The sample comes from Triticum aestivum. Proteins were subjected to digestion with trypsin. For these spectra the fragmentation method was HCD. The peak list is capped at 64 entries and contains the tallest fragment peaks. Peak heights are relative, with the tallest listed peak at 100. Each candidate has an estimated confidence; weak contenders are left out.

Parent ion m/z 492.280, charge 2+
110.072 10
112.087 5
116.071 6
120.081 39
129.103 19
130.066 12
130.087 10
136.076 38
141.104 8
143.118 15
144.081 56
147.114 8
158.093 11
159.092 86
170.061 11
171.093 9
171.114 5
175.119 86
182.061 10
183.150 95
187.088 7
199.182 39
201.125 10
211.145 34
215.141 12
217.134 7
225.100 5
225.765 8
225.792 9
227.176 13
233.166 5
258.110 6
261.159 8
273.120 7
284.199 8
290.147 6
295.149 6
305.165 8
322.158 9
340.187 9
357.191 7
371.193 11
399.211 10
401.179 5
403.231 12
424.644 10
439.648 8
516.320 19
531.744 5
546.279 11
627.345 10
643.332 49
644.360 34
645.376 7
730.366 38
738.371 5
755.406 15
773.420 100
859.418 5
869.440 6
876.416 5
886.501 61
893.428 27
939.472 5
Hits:
- PLEQLIDR: secure
Chemical formula: C43H74N12O14
Calculated monoisotopic mass: 982.5447 Da
Share of listed intensity explained: 44%
Cleavage: one end was not made by the enzyme
Residues the ladder does not order: none
Assignments:
112.087	imm R-17
158.093	y1-17
175.119	y1
183.150	a2
199.182	int. LI-28
211.145	b2
227.176	int. LI
258.110	int. EQ
273.120	y2-17
290.147	y2
340.187	b3
371.193	int. LEQ
403.231	y3
516.320	y4
627.345	y5-17
755.406	y6-18
773.420	y6
886.501	y7